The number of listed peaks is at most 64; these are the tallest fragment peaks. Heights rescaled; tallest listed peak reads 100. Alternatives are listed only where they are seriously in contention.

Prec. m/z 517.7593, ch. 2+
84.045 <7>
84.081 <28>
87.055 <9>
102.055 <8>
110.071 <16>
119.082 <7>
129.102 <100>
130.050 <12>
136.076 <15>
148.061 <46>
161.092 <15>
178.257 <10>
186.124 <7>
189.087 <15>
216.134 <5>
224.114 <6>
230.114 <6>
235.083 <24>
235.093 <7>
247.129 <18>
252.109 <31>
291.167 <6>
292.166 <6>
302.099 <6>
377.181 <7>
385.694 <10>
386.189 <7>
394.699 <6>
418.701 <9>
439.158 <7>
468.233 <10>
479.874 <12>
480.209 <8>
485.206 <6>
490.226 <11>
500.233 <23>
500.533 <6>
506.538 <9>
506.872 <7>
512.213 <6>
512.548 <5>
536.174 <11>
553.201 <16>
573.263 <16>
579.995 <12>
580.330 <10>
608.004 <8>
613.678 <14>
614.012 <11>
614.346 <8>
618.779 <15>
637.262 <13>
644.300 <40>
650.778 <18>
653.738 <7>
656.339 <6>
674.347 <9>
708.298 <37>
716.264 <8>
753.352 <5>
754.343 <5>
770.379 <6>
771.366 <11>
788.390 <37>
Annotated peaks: y1 = 148.06, y2 = 247.13, b2 = 189.09, b7 = 674.35, b8 = 788.39, b8++ = 394.70, y1-H2O = 130.05, b7-H2O = 656.34, b8-H2O = 770.38, b8-NH3 = 771.37, b8-H2O++ = 385.69, b8-NH3++ = 386.19, a2 = 161.09, imm(E-H2O) = 84.05, imm(K-NH3) = 84.08, imm(N) = 87.06, imm(E) = 102.06
Potential peptides:
1) TSAKNATNVE, 90%
Elemental formula: C41H71N13O18 | Theoretical neutral mass: 1033.5040 Da | Explained intensity: 28% | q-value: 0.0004 | Order not shown by the fragments: T1-S2, A3-T7

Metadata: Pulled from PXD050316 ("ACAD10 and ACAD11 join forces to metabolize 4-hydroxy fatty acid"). Sample origin: Homo sapiens. Protease for the digest: Glu-C. Instrument: Orbitrap Fusion Lumos (fragmentation by HCD).